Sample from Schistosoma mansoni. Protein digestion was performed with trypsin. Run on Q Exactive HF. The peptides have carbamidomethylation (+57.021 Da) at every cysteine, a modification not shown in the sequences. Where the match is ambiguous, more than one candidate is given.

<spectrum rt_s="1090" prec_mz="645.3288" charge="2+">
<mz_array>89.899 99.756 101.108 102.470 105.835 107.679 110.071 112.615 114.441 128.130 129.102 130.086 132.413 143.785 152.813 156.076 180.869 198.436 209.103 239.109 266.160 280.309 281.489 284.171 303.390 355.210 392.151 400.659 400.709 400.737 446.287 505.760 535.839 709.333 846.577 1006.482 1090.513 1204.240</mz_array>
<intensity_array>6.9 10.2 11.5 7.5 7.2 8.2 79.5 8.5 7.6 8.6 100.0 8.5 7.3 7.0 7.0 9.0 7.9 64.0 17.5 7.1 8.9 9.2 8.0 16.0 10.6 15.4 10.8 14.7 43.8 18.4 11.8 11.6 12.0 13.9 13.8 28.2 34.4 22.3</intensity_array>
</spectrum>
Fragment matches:
* 284.171 = y2
* 355.210 = y3
* 1090.513 = y10
* 1006.482 = b10
* 129.102 = y1-H2O
* 130.086 = y1-NH3
* 266.160 = y2-H2O
* 101.108 = a1
* 110.071 = H immonium
Top hit: KAGEVTYADAHK
Match probability: 0.90
Chemical formula: C56H88N16O19 | Calculated monoisotopic mass: 1288.6412 Da | Precursor error: +1.5 ppm | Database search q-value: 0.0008 | Precursor neutral mass: 1288.643 Da | Order taken from the database: K1-A2, G3-D9, H11-K12